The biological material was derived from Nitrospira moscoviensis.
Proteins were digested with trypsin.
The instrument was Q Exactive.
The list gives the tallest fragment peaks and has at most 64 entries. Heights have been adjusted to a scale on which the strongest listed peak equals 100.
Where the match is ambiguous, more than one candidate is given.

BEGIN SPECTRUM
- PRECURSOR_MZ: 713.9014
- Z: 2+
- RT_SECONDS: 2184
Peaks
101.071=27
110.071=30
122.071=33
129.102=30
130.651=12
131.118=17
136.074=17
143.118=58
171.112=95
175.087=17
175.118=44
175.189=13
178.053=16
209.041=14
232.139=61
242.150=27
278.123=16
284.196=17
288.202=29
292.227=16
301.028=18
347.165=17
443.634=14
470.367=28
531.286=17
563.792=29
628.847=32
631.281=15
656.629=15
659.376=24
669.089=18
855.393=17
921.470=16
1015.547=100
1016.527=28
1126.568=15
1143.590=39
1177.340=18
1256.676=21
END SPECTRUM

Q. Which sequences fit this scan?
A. AVLQGGELKNEIR
Reliability: 99%

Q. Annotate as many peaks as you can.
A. y1 at 175.118; y2 at 288.202; y4 at 531.286; y5 at 659.376; y9 at 1015.547; y11 at 1256.676; y11 2+ at 628.847; b2 at 171.112; b3 at 284.196; y10-NH3 at 1126.568; y10-NH3 2+ at 563.792; a2 at 143.118; internal LQ at 242.150; imm. Q at 101.071